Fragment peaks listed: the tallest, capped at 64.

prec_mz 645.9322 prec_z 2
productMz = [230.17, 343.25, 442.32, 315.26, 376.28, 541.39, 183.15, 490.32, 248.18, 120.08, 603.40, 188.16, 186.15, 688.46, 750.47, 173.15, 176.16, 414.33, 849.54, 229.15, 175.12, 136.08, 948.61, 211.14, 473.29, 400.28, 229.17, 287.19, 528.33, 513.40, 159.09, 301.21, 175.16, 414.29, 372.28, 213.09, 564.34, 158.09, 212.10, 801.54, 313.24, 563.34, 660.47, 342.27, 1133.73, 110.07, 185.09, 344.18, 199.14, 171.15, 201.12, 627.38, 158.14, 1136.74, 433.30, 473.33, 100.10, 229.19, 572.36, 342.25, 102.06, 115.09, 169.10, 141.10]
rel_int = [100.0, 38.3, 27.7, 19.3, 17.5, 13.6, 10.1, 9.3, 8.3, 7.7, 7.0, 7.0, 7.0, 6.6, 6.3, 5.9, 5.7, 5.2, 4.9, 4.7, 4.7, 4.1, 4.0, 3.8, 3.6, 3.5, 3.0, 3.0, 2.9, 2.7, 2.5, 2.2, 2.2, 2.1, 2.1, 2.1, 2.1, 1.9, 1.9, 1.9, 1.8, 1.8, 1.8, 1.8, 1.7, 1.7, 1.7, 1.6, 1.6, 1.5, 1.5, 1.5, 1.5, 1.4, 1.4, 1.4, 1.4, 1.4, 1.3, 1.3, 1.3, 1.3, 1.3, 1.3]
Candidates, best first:
1. (+229.16)-LVVFLNK(+229.16) 70%
2. (+229.16)-IVVFLNK(+229.16) 25%
Measured neutral mass: 1289.850 Da
Peaks accounted for, assuming the first:
y1 376.28
y2 490.32
y3 603.40
y4 750.47
y5 849.54
y6 948.61
b1 343.25
b2 442.32
b3 541.39
b4 688.46
b5 801.54
y2-NH3 473.29
a1 315.26
a2 414.33
a3 513.40
a4 660.47
internal-VV-CO 171.15
internal-VV 199.14
imm F 120.08
tag ion 230.17

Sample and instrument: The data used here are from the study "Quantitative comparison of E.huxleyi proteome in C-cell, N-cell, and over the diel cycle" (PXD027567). The sample comes from Emiliania huxleyi. Digestion: trypsin. Measured on Q Exactive HF (HCD).